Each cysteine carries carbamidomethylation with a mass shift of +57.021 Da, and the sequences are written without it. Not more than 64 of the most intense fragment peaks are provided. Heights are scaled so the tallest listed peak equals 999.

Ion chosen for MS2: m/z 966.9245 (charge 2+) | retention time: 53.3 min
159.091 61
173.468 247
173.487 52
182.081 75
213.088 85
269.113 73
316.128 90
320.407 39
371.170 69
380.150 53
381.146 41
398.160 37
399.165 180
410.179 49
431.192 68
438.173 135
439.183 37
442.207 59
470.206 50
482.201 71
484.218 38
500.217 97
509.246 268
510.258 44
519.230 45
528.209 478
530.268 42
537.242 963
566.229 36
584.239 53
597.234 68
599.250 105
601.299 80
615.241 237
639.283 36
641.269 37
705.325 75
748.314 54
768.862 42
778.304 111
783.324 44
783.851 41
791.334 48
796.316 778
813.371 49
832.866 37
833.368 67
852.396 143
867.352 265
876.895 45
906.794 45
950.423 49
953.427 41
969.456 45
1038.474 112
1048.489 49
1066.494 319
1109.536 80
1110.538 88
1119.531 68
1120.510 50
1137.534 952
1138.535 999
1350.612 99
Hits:
1. GQDHVPAFDVAPDWESY (prob. 0.99)
Formula: C88H117N21O29
Precursor mass error: +1.0 ppm
Bonds covered: 11 of 16
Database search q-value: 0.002
Protein: Translation elongation factor EF-1 gamma subunit (SJAG_02017, B6JZH7)
Protein positions: 352-368
Organism: Schizosaccharomyces japonicus
Measured neutral mass: 1931.834 Da
Peptide ends: one end was not made by the enzyme
Peak annotations: 159.091 imm(W); 182.081 y1; 213.088 internal PD; 269.113 y2; 316.128 internal WE; 380.150 y3-H2O; 398.160 y3; 399.165 internal PDW; 410.179 a4; 431.192 internal PAFD; 438.173 b4; 470.206 internal APDW; 484.218 b9 2+; 509.246 a5; 519.230 b5-H2O; 528.209 internal PDWE; 537.242 b5; 566.229 y4-H2O; 584.239 y4; 601.299 internal PAFDVA; 615.241 internal PDWES; 705.325 b7; 778.304 y6-H2O; 796.316 y6; 832.866 b15 2+; 833.368 b15 2+ isotope; 852.396 b8; 867.352 y7; 1048.489 b10-H2O; 1066.494 b10; 1109.536 a11; 1110.538 a11 isotope; 1119.531 b11-H2O; 1120.510 b11-NH3; 1137.534 b11; 1138.535 b11 isotope

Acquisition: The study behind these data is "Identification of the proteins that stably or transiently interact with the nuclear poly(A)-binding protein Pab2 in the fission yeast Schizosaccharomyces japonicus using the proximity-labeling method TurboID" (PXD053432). Sample organism: Schizosaccharomyces japonicus. Recorded for this sample: material: vegetative cells; genotype: parental strain (untagged); treatment: no bait (parental control); extract: streptavidin enrichment of biotinylated proteins. Digestion enzyme: trypsin. How were the spectra acquired? On Orbitrap Fusion, using HCD.